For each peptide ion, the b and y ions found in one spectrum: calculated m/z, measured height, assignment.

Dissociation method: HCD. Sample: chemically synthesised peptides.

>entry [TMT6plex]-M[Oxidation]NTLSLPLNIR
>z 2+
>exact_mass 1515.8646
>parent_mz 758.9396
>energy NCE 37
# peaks
	175.119  100 <y1>
	288.203  18 <y2>
	377.206  18 <b1>
	491.249  8 <b2>
	515.330  5 <y4>
	592.296  11 <b3>
	612.383  71 <y5>
	725.467  32 <y6>
	792.412  29 <b5>
	812.499  66 <y7>
	905.496  37 <b6>
	925.583  66 <y8>
	1026.631  37 <y9>
	1115.633  5 <b8>
	1140.674  87 <y10>
	1229.676  5 <b9>
END

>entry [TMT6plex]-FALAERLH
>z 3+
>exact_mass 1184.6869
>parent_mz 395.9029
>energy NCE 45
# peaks
	156.077  52 <y1>
	269.161  9 <y2>
	377.239  100 <b1>
	425.262  6 <y3>
	448.276  55 <b2>
	554.305  6 <y4>
	561.360  11 <b3>
	625.342  11 <y5>
	632.397  3 <b4>
	738.426  1 <y6>
	761.440  1 <b5>
	809.463  1 <y7>
END

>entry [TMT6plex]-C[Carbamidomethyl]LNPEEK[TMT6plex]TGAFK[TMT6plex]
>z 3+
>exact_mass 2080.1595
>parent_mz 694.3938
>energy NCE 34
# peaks
	376.276  61 <y1>
	390.201  66 <b1>
	503.285  36 <b2>
	523.344  21 <y2>
	555.358  46 <y6^2>
	594.381  11 <y3>
	617.328  80 <b3>
	619.879  43 <y7^2>
	651.403  38 <y4>
	665.365  41 <b7^2>
	684.400  7 <y8^2>
	714.381  4 <b4>
	715.889  20 <b8^2>
	732.927  100 <y9^2>
	744.400  12 <b9^2>
	752.450  30 <y5>
	779.919  18 <b10^2>
	789.948  36 <y10^2>
	843.423  14 <b5>
	846.490  27 <y11^2>
	853.453  9 <b11^2>
	972.466  11 <b6>
END

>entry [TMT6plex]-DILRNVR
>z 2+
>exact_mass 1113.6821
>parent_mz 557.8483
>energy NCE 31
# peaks
	175.119  46 <y1>
	274.187  54 <y2>
	345.197  42 <b1>
	364.237  3 <b4^2>
	385.753  100 <y6^2>
	388.230  7 <y3>
	421.258  4 <b5^2>
	458.281  5 <b2>
	544.331  4 <y4>
	571.365  5 <b3>
	657.415  3 <y5>
	727.466  5 <b4>
	770.500  30 <y6>
	841.509  5 <b5>
	940.578  26 <b6>
END

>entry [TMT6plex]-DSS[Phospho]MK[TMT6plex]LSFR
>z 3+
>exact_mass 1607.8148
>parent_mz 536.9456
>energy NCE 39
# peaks
	175.119  100 <y1>
	322.187  13 <y2>
	345.197  44 <b1>
	409.219  17 <y3>
	432.229  9 <b2>
	440.284  8 <y5^2>
	505.805  30 <y6^2>
	522.303  17 <y4>
	544.267  15 <b5^2>
	600.809  3 <b6^2>
	717.859  2 <b8^2>
	1200.610  4 <b6>
END

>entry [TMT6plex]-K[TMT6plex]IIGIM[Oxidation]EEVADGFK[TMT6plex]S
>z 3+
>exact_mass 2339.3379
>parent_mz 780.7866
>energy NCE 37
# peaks
	294.218  19 <b1^2>
	350.760  38 <b2^2>
	407.302  44 <b3^2>
	435.812  82 <b4^2>
	463.308  39 <y2>
	492.355  68 <b5^2>
	565.872  49 <b6^2>
	587.428  26 <b1>
	610.376  14 <y3>
	630.393  30 <b7^2>
	667.398  100 <y4>
	694.915  51 <b8^2>
	700.512  19 <b2>
	744.449  14 <b9^2>
	782.425  58 <y5>
	813.596  16 <b3>
	837.481  6 <b11^2>
	853.462  70 <y6>
	870.618  22 <b4>
	952.530  27 <y7>
	983.702  12 <b5>
	1081.573  8 <y8>
	1210.615  7 <y9>
END

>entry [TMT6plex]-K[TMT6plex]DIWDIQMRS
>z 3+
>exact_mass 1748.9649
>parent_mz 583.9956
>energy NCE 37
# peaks
	106.050  2 <y1>
	262.151  2 <y2>
	294.218  7 <b1^2>
	351.731  100 <b2^2>
	393.191  3 <y3>
	408.273  12 <b3^2>
	501.313  6 <b4^2>
	521.250  4 <y4>
	558.826  81 <b5^2>
	587.428  2 <b1>
	615.368  14 <b6^2>
	634.334  32 <y5>
	679.398  13 <b7^2>
	702.455  3 <b2>
	744.918  3 <b8^2>
	749.361  8 <y6>
	935.440  8 <y7>
	1048.524  11 <y8>
	1116.645  2 <b5>
	1163.551  3 <y9>
END

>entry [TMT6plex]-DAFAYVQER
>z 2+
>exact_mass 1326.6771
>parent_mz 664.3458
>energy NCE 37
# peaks
	175.119  57 <y1>
	304.162  6 <y2>
	345.197  37 <b1>
	416.234  23 <b2>
	432.220  5 <y3>
	531.289  8 <y4>
	563.303  43 <b3>
	634.340  100 <b4>
	694.352  12 <y5>
	765.389  19 <y6>
	797.403  97 <b5>
	896.472  33 <b6>
	912.457  25 <y7>
	983.495  86 <y8>
	1024.530  13 <b7>
	1153.573  14 <b8>
END

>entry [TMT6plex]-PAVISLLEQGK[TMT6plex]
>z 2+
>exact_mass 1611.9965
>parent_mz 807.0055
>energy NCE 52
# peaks
	327.223  7 <b1>
	376.276  7 <y1>
	398.260  100 <b2>
	433.297  10 <y2>
	497.328  42 <b3>
	561.356  3 <y3>
	610.413  13 <b4>
	690.398  2 <y4>
	697.445  10 <b5>
	810.529  1 <b6>
END